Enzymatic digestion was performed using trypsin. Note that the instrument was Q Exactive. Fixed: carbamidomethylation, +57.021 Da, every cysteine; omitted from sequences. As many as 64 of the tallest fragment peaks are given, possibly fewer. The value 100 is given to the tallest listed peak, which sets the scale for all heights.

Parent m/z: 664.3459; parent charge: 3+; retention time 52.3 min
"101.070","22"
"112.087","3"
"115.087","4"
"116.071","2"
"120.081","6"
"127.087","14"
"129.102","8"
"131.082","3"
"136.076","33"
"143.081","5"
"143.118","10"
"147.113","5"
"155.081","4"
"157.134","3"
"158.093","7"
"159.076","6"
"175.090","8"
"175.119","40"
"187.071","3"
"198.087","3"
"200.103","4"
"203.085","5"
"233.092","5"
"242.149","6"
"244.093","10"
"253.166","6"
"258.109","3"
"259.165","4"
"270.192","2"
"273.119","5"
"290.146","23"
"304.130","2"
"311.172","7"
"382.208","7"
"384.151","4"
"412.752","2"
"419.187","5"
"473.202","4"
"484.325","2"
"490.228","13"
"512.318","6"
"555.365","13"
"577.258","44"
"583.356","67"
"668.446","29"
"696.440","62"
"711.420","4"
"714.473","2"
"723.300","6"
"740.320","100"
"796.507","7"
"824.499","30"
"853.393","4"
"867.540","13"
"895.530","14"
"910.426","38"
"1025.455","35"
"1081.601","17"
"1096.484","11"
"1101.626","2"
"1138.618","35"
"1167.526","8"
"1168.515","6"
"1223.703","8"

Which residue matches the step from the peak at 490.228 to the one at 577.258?
Delta = 87.030; match: serine (S) (residue mass 87.032).

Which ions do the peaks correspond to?
immonium Q = 101.070; immonium R-NH3 = 112.087; internal AA-CO = 115.087; b2-NH3^2 = 127.087; internal SA-CO = 131.082; immonium Y = 136.076; internal AA = 143.081; y1-NH3 = 158.093; internal SA = 159.076; y1 = 175.119; internal AN(+0.98) = 187.071; internal QA = 200.103; internal IQ = 242.149; internal AN(+0.98)G = 244.093; b2-NH3 = 253.166; internal AAN(+0.98) = 258.109; b2 = 270.192; y2-NH3 = 273.119; y2 = 290.146; b3-NH3 = 382.208; b7^2 = 412.752; y3 = 419.187; y4-NH3 = 473.202; a4 = 484.325; y4 = 490.228; b4 = 512.318; a5 = 555.365; y5 = 577.258; b5 = 583.356; a6 = 668.446; b6 = 696.440; y6-NH3 = 723.300; y6 = 740.320; a7 = 796.507; b7 = 824.499; a8 = 867.540; b8 = 895.530; y8 = 910.426; y9 = 1025.455; b10 = 1081.601; y10 = 1096.484; b11 = 1138.618; y11 = 1167.526

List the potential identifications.
LRELAIQAAN(+0.98)GIYSAEDR (0.99)

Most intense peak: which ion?
m/z 740.320, ion y6, the last 6 residues (YSAEDR), charge 1+.